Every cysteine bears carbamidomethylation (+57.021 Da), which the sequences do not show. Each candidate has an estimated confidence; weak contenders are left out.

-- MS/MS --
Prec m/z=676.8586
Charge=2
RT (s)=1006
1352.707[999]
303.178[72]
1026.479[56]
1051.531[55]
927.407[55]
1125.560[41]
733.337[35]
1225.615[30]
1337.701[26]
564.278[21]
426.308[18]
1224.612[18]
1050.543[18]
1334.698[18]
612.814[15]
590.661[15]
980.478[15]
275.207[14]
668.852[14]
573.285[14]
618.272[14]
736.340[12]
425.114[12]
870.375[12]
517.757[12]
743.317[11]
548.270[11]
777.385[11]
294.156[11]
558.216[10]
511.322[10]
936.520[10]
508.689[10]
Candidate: KVVVGHWEDQR - 99%
Mods: none
Chemical formula: C60H93N19O17
Cleavages seen: 7 of 10
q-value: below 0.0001
Species: Flavobacterium johnsoniae
Measured neutral mass: 1351.703 Da
Order not shown by the fragments: W7-D9, Q10-R11
Marked peaks: {"y_2": 303.18, "y_5": 733.34, "y_6": 870.38, "y_7": 927.41, "y_8": 1026.48, "y_9": 1125.56, "y_10": 1224.61, "y_10 2+": 612.81, "b_4": 426.31, "b_9": 1050.54, "precursor": 1352.71, "VGH internal": 294.16}

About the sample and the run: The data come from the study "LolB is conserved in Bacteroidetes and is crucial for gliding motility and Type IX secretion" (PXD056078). Sampled organism(s): Flavobacterium johnsoniae. Proteins were digested with trypsin. The measurements were made on timsTOF Pro.